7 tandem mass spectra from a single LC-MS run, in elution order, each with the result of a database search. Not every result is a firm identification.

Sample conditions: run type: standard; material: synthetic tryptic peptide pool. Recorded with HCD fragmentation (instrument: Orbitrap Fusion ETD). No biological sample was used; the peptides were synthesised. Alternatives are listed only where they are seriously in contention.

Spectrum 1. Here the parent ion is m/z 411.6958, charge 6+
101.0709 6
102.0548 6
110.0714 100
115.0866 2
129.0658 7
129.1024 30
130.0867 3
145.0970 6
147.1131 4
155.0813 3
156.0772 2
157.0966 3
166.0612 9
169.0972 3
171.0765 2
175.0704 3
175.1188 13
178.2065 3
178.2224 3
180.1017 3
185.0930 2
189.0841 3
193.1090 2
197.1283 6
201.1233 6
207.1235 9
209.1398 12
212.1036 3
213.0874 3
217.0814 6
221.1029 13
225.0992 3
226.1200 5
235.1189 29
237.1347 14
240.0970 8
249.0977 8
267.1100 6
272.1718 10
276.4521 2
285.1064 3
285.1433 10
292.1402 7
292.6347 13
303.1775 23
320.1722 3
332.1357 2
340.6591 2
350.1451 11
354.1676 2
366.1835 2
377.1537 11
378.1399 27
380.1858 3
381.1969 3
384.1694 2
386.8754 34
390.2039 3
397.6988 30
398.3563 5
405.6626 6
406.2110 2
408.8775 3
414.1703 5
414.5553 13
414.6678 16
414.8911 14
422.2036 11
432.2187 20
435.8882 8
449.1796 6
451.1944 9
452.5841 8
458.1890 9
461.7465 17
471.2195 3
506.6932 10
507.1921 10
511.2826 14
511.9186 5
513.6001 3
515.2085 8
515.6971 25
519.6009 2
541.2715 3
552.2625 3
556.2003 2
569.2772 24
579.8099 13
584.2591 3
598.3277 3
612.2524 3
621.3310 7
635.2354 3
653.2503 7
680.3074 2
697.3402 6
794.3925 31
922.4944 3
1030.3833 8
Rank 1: QEHPHTDSDLM[Oxidation]HVKPQHEQR (prob. 99%)
Ions assigned: {"110.0714": "immonium H", "386.8754": "y9^3+", "794.3925": "y6", "397.6988": "y6^2+", "235.1189": "HP internal", "378.1399": "b3-NH3", "515.6971": "b9-NH3^2+", "569.2772": "y4", "303.1775": "y2", "432.2187": "y3", "461.7465": "y7^2+", "414.6678": "b7-NH3^2+", "511.2826": "y8^2+", "237.1347": "HV internal", "175.1188": "y1", "579.8099": "y9^2+", "209.1398": "HV-CO internal", "377.1537": "b3-H2O", "285.1433": "y4^2+", "458.1890": "b8-NH3^2+", "207.1235": "HP-CO internal", "451.1944": "PHTD internal", "435.8882": "y10^3+", "249.0977": "EH-H2O internal", "1030.3833": "b9-NH3", "240.0970": "b2-H2O", "653.2503": "PHTDSD internal", "102.0548": "immonium E", "217.0814": "TD internal", "697.3402": "y5", "101.0709": "a1", "267.1100": "EH internal", "511.9186": "y12^3+", "226.1200": "PQ internal", "414.1703": "b7-H2O^2+", "922.4944": "y7", "612.2524": "b5-NH3", "285.1064": "M[Oxidation]H internal", "189.0841": "b3-H2O^2+", "340.6591": "y5-NH3^2+", "680.3074": "y5-NH3", "384.1694": "M[Oxidation]HV internal"}

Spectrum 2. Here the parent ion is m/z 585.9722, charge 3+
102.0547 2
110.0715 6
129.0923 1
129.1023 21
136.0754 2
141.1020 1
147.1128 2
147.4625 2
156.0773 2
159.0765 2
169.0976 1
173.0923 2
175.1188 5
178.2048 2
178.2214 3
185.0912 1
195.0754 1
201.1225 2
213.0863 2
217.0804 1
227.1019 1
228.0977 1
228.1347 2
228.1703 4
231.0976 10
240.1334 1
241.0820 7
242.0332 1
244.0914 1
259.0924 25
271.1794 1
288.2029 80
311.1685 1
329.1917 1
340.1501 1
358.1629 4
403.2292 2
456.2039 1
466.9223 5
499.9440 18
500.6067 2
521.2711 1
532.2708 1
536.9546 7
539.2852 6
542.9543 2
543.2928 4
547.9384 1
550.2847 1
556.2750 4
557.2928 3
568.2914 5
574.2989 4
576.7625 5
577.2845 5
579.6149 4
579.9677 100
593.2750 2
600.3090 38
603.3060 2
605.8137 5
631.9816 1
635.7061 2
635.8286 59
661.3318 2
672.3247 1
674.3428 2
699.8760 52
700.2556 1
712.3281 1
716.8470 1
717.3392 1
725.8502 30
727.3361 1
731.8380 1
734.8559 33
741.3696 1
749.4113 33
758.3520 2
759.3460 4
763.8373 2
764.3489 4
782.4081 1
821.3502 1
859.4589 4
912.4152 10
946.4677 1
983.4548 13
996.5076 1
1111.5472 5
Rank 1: EEVKAPRAGGSAAEDLR (prob. 99%)
Ions assigned: {"579.9677": "precursor-H2O^3+", "288.2029": "y2", "635.8286": "y13^2+", "699.8760": "y14^2+", "600.3090": "y12^2+", "749.4113": "y15^2+", "734.8559": "b15^2+", "725.8502": "b15-H2O^2+", "259.0924": "b2", "499.9440": "y15^3+", "231.0976": "a2", "241.0820": "b2-H2O", "539.2852": "b5-H2O", "466.9223": "y14^3+", "175.1188": "y1", "568.2914": "b12-H2O^2+", "228.1703": "VK internal", "358.1629": "b3", "557.2928": "b5", "102.0547": "a1", "674.3428": "y6", "403.2292": "y3", "542.9543": "y16^3+", "603.3060": "y5", "159.0765": "SA internal", "946.4677": "y10", "340.1501": "b3-H2O", "532.2708": "y4", "141.1020": "AP-CO internal", "169.0976": "AP internal", "271.1794": "y2-NH3"}

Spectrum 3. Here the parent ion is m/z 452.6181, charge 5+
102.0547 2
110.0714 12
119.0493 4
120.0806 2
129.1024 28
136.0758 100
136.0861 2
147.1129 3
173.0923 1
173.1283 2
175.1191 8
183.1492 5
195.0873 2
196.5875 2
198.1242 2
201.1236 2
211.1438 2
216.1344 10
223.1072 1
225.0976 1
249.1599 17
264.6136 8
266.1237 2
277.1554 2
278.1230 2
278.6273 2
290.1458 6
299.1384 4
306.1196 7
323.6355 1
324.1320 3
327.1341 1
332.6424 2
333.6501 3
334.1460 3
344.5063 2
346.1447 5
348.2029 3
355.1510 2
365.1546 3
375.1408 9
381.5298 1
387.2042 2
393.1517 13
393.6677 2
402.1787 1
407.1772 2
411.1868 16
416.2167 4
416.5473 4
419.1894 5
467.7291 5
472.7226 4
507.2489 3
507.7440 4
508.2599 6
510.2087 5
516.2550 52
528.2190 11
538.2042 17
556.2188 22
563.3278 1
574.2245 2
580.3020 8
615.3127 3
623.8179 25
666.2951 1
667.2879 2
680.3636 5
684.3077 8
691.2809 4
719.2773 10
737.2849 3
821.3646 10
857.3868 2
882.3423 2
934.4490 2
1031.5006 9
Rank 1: EGHSYYYISKPIHQHEDR (prob. 99%)
Ions assigned: {"136.0758": "immonium Y", "516.2550": "y8^2+", "623.8179": "y10^2+", "556.2188": "b5-H2O", "249.1599": "YI-CO internal", "411.1868": "y6^2+", "393.1517": "b4-H2O", "110.0714": "immonium H", "719.2773": "b6-H2O", "821.3646": "y6", "216.1344": "SK internal", "1031.5006": "y8", "175.1191": "y1", "684.3077": "y5", "580.3020": "y9^2+", "306.1196": "b3-H2O", "508.2599": "y12^3+", "290.1458": "y2", "467.7291": "y7^2+", "680.3636": "y11^2+", "183.1492": "PI-CO internal", "419.1894": "y3", "507.7440": "y8-NH3^2+", "416.5473": "y10^3+ isotope", "416.2167": "y10^3+", "299.1384": "YY-CO internal", "333.6501": "y5-H2O^2+", "737.2849": "b6", "334.1460": "y5-NH3^2+", "324.1320": "b3", "348.2029": "PIH internal", "507.2489": "y8-H2O^2+", "201.1236": "IS internal", "574.2245": "b5", "198.1242": "SK-H2O internal", "173.1283": "IS-CO internal", "934.4490": "y7", "102.0547": "a1", "387.2042": "y9^3+", "211.1438": "PI internal", "277.1554": "YI internal", "344.5063": "y8^3+", "278.6273": "y4^2+", "882.3423": "b7-H2O", "266.1237": "HQ internal", "195.0873": "GH internal", "666.2951": "y5-H2O", "225.0976": "HS internal", "402.1787": "y6-H2O^2+", "327.1341": "YY internal"}

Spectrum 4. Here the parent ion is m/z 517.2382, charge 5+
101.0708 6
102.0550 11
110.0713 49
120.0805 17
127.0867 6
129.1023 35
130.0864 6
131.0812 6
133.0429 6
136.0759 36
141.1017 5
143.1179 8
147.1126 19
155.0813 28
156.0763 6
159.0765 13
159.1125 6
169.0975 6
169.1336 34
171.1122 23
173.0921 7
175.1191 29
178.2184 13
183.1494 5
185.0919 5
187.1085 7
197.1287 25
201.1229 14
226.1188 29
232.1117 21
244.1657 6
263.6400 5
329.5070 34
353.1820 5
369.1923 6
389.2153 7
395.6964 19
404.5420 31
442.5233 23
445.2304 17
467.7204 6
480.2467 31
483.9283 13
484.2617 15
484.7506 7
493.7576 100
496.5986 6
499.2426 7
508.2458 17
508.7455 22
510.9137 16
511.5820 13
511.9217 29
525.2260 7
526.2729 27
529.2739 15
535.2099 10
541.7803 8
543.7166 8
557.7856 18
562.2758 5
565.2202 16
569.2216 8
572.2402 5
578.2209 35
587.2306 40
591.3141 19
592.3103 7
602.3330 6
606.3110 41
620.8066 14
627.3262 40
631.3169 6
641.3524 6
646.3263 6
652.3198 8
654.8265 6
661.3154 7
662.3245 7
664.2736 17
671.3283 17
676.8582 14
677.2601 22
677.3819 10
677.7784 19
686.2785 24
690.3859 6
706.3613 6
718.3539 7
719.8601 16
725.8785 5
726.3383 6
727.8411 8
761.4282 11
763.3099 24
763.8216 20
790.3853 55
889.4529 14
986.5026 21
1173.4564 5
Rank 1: C[Carbamidomethyl]VQHYC[Carbamidomethyl]HTSPTPGAPVYTHVDR (prob. 99%)
Ions assigned: {"493.7576": "y8^2+", "790.3853": "y6", "110.0713": "immonium H", "606.3110": "y11^2+", "627.3262": "y5", "587.2306": "b9^2+", "136.0759": "immonium Y", "578.2209": "b9-H2O^2+", "169.1336": "PV-CO internal", "329.5070": "y8^3+", "404.5420": "y11^3+", "226.1188": "PGA internal", "175.1191": "y1", "155.0813": "PG internal", "526.2729": "y4", "197.1287": "PV internal", "686.2785": "b11^2+", "232.1117": "a2", "986.5026": "y8", "395.6964": "y6^2+", "557.7856": "y10^2+", "445.2304": "y7^2+", "529.2739": "y9^2+", "889.4529": "y7", "543.7166": "b8^2+", "484.7506": "y8-H2O^2+", "525.2260": "b4", "389.2153": "y3", "133.0429": "a1", "127.0867": "PG-CO internal", "101.0708": "immonium Q", "169.0975": "AP internal", "185.0919": "SP internal", "141.1017": "AP-CO internal", "263.6400": "y4^2+", "353.1820": "y9^3+", "1173.4564": "b9"}

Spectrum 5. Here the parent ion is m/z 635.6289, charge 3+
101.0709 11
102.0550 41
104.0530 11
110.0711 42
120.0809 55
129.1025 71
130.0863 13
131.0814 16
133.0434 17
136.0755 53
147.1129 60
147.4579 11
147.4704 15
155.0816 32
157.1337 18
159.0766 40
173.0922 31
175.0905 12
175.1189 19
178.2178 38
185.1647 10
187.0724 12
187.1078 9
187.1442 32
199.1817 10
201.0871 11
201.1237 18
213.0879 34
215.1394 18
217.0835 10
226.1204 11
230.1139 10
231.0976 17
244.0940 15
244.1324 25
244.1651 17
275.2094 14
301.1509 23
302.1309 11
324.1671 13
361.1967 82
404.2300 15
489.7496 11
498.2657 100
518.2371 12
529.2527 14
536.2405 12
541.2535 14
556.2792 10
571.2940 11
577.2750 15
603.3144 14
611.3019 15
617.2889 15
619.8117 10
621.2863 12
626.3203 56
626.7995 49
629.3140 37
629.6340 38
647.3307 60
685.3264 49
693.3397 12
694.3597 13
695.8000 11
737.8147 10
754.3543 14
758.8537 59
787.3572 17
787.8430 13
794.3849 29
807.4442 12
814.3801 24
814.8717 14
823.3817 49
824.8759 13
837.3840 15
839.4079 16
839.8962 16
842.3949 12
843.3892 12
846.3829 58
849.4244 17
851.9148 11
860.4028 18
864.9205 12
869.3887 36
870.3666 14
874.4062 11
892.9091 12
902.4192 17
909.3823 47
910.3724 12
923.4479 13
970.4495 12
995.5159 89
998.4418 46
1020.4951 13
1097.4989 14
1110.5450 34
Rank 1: unidentified

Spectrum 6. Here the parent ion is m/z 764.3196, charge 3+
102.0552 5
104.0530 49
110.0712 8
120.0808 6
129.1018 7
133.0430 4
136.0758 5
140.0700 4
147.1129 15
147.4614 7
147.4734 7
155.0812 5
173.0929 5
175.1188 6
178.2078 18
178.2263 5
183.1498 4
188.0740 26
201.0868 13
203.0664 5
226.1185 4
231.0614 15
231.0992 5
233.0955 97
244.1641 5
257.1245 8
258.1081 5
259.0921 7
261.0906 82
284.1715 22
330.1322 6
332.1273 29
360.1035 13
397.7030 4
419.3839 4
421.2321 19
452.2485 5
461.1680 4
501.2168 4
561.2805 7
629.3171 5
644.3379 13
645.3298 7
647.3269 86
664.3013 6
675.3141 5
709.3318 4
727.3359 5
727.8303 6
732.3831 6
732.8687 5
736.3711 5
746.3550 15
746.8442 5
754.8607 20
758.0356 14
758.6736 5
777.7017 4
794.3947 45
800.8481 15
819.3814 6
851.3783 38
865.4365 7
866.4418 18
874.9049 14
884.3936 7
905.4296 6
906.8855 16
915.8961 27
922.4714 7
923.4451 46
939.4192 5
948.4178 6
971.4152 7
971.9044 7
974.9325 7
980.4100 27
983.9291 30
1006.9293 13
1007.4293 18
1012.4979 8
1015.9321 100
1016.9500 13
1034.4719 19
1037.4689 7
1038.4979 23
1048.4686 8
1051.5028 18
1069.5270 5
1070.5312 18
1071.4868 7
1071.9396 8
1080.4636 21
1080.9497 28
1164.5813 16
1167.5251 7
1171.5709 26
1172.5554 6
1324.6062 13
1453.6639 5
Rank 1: MEAEETM[Oxidation]EC[Carbamidomethyl]LQEFPEHHK (prob. 99%)
Ions assigned: {"1015.9321": "y16^2+", "233.0955": "a2", "647.3269": "y5", "261.0906": "b2", "104.0530": "immonium M", "923.4451": "y7", "794.3947": "y6", "851.3783": "y13^2+", "983.9291": "y16-CH4SO^2+", "332.1273": "b3", "1080.9497": "y17^2+ isotope", "915.8961": "y14^2+", "980.4100": "y15^2+", "284.1715": "y2", "1080.4636": "y17^2+", "1034.4719": "y8-NH3", "421.2321": "y3", "1007.4293": "y16-NH3^2+", "1051.5028": "y8", "906.8855": "y14-H2O^2+", "1164.5813": "y9", "147.1129": "y1", "800.8481": "y12^2+", "201.0868": "EA internal", "1006.9293": "y16-H2O^2+", "1324.6062": "y10", "110.0712": "immonium H", "1071.9396": "y17-NH3^2+", "1048.4686": "y17-CH4SO^2+", "971.4152": "y15-H2O^2+", "971.9044": "y15-NH3^2+", "129.1018": "y1-H2O", "259.0921": "EE internal", "120.0808": "immonium F", "948.4178": "y15-CH4SO^2+", "330.1322": "EAE internal", "905.4296": "y7-H2O", "819.3814": "y13-CH4SO^2+", "727.8303": "y11^2+ isotope", "231.0992": "ET internal", "173.0929": "EA-CO internal", "1453.6639": "y11", "629.3171": "y5-H2O", "102.0552": "immonium E", "258.1081": "QE internal", "727.3359": "y11^2+", "501.2168": "PEHH internal", "397.7030": "y6^2+", "133.0430": "immonium C(cam)", "461.1680": "b4"}

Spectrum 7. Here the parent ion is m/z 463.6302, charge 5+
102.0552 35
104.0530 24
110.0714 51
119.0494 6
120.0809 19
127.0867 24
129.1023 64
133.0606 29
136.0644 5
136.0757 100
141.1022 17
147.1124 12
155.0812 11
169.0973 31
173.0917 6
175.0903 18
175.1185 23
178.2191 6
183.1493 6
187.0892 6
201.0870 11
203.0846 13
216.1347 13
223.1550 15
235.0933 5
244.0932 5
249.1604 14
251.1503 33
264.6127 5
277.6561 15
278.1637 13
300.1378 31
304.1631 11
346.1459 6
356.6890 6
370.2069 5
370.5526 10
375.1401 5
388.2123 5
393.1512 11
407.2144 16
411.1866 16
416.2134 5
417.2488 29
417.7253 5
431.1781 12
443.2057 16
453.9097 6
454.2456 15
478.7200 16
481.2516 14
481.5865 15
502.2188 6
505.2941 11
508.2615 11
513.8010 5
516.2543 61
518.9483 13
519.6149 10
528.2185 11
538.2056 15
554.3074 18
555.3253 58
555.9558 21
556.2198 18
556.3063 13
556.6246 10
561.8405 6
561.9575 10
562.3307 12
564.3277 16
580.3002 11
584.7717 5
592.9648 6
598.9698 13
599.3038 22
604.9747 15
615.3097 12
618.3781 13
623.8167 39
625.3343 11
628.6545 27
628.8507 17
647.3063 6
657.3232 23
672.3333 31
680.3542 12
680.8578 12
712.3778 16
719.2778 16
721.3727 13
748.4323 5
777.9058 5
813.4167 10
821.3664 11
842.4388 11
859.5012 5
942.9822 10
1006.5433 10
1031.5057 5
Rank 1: PAMMAEELKKEQDTSAHLER (prob. 99%)
Ions assigned: {"110.0714": "immonium H", "102.0552": "immonium E", "672.3333": "y17^3+", "300.1378": "b3", "169.0973": "b2", "417.2488": "y3", "628.6545": "y16^3+", "104.0530": "immonium M", "175.1185": "y1", "657.3232": "y11^2+", "554.3074": "y4", "141.1022": "a2", "407.2144": "y7^2+", "712.3778": "y6", "604.9747": "y15^3+", "481.5865": "y12^3+ isotope", "277.6561": "y4^2+", "481.2516": "y12^3+", "518.9483": "y13^3+", "721.3727": "y12^2+", "431.1781": "b4", "842.4388": "y14^2+", "304.1631": "y2", "625.3343": "y5", "813.4167": "y7", "561.9575": "y14^3+", "356.6890": "y6^2+", "502.2188": "b5", "777.9058": "y13^2+", "584.7717": "y10-NH3^2+"}